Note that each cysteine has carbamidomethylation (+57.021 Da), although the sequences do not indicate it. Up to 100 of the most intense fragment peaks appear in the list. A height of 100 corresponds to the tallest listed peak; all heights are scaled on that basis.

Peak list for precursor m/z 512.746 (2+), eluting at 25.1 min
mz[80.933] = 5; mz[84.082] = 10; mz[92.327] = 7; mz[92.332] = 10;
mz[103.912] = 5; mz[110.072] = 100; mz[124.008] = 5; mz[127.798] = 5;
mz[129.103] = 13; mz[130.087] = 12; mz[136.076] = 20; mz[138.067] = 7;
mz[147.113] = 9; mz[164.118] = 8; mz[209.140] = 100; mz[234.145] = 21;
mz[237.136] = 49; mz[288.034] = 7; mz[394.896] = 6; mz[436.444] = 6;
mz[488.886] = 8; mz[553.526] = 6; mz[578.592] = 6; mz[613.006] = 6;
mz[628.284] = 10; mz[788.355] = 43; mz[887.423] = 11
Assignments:
110.072  imm(H)
209.140  a2
237.136  b2
788.355  y7
234.145  y2
136.076  imm(Y)
129.103  y1-H2O
130.087  y1-NH3
887.423  y8
628.284  b6
84.082  imm(K-NH3)
147.113  y1
Assignment: HVYGNGYSK (99%)
PTMs: none | Molecular formula: C46H65N13O14 | Explained intensity: 80% | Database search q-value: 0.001 | Source protein: Nectin-1 (Nectin1, Q9JKF6) | Position in protein: 393-401 | Neutral mass: 1023.477 Da | Order taken from the database: Y3-G6

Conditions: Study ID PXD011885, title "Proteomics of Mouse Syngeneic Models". Organism of origin: Mus musculus. Sample conditions: strain: F9; tumor type: teratocarcinoma; extract: membrane-enriched fraction. Digestion was done with trypsin. Instrument: Q Exactive, HCD.